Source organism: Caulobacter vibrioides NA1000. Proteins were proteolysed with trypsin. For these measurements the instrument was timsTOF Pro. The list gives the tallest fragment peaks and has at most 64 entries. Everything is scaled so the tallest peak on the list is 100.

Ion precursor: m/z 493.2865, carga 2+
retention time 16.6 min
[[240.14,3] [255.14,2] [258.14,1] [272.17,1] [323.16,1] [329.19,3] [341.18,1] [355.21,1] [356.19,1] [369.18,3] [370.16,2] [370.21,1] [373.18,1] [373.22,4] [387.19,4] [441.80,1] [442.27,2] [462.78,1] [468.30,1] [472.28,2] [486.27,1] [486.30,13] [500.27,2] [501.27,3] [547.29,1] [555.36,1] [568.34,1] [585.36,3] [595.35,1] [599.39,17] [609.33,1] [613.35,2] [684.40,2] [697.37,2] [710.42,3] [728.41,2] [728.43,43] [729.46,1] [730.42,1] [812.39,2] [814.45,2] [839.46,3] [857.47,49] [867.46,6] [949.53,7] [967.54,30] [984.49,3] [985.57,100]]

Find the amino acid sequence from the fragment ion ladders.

Precursor (2+) at m/z 493.2865: neutral mass 984.558 Da.

With water plus a proton (19.018) as the starting point, the y ladder from the C-terminus reads:
y2 272.17: +253.15 = perhaps P + R (order unknown)
y3 373.22: +101.05 = T
y4 486.30: +113.08 = L/I
y5 599.39: +113.09 = L/I
y6 728.43: +129.04 = E
y7 857.47: +129.04 = E
From the final y ion to the whole peptide (MH+): 128.10 = K

For the b series, read from the N-terminus and start from a proton (1.007):
b2 258.14: +257.13 = perhaps A + W, or E + K, or R + T (order unknown)
b3 387.19: +129.05 = E
b4 500.27: +113.08 = L/I
b5 613.35: +113.08 = L/I
The gap from the last b ion to the whole peptide (MH+, less water) is 354.21, which corresponds to a stretch that the mass alone does not identify

Putting the steps together: KEELLT{253.15}. This is not a full sequence. L = Leu or Ile.

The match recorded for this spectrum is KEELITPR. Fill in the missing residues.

253.15: PR, 253.154 by calculation
Peptide mass: 984.560 Da (calculated).

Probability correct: 0.99
Matched peaks:
| m/z | ion |
|---|---|
| 240.14 | b2-H2O |
| 255.14 | y2-NH3 |
| 258.14 | b2 |
| 272.17 | y2 |
| 355.21 | y3-H2O |
| 356.19 | y3-NH3 |
| 369.18 | b3-H2O |
| 370.16 | b3-NH3 |
| 373.22 | y3 |
| 387.19 | b3 |
| 468.30 | y4-H2O |
| 472.28 | a4 |
| 486.30 | y4 |
| 500.27 | b4 |
| 595.35 | b5-H2O |
| 599.39 | y5 |
| 613.35 | b5 |
| 697.37 | b6-NH3 |
| 710.42 | y6-H2O |
| 728.43 | y6 |
| 839.46 | y7-H2O |
| 857.47 | y7 |
| 985.57 | p |